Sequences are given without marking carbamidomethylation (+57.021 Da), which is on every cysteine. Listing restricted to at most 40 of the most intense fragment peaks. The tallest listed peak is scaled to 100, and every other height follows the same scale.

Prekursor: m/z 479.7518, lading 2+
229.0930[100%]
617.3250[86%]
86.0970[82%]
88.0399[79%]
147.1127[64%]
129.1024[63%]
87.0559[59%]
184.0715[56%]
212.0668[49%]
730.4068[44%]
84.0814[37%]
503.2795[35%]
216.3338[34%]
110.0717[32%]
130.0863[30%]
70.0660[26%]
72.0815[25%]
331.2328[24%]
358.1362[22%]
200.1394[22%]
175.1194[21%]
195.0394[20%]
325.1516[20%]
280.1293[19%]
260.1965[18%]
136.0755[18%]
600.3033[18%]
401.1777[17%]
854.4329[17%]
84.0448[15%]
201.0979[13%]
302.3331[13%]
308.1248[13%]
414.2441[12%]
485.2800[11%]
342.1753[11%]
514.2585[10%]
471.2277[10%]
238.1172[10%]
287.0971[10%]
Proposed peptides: {"NNINGDALK": 0.99}
Formula: C39H67N13O15
Theoretical neutral mass: 957.4880 Da
Precursor error: +1.1 ppm
Explained intensity: 68%
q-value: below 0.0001
Ion assignments: b2 229.0930 | y6 617.3250 | imm. L/I 86.0970 | imm. D 88.0399 | y1 147.1127 | y1-H2O 129.1024 | a1 87.0559 | b2-NH3 212.0668 | y7 730.4068 | imm. K-NH3 84.0814 | y5 503.2795 | y1-NH3 130.0863 | y3 331.2328 | internal-NGDA 358.1362 | b3-NH3 325.1516 | y2 260.1965 | y6-NH3 600.3033 | a2 201.0979 | b3 342.1753 | internal-NGD 287.0971

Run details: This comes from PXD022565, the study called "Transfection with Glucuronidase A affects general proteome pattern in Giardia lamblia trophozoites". Sampled organism(s): Giardia duodenalis assemblage B. The sample: strain: WBC6; material: trophozoites; genotype: wild type (untransfected); medium: modified TYI-S-33. Digestion protease: trypsin. These are HCD spectra acquired on Q Exactive HF.